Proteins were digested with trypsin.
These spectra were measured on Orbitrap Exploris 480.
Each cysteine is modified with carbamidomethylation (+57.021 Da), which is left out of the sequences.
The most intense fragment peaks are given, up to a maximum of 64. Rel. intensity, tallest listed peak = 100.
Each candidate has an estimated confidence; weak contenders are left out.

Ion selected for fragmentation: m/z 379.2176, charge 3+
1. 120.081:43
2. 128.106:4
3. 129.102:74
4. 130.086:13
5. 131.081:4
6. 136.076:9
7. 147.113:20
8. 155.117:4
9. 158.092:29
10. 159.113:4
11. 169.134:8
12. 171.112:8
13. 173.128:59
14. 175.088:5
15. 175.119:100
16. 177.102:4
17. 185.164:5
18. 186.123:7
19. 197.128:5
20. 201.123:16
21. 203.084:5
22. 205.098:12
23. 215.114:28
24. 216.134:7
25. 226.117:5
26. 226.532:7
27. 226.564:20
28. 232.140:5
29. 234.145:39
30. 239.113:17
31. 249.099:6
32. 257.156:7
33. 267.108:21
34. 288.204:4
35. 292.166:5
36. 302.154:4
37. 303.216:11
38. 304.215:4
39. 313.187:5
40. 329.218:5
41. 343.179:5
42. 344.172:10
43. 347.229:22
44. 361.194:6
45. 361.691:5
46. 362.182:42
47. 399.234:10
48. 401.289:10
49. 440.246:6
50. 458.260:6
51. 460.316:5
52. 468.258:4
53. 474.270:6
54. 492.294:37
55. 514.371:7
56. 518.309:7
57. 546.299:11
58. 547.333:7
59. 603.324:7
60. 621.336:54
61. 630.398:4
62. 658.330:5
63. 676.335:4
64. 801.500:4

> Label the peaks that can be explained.
147.113 y_1 +K, 234.145 y_2 +S, 347.229 y_3 +L, 460.316 y_4 +L, 201.123 b_2 +SL, 329.218 b_3 +K, 458.260 b_4 +E, 676.335 b_6 +MS, 129.102 y_1-H2O, 130.086 y_1-NH3, 216.134 y_2-H2O, 440.246 b_4-H2O, 173.128 a_2

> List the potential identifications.
SLKEMSLLSK (very strong)

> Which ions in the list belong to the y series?
y1, y2, y3 and y4.

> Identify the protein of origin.
Diaminopimelate decarboxylase (lysA, H9UAL9), residues 107 to 116.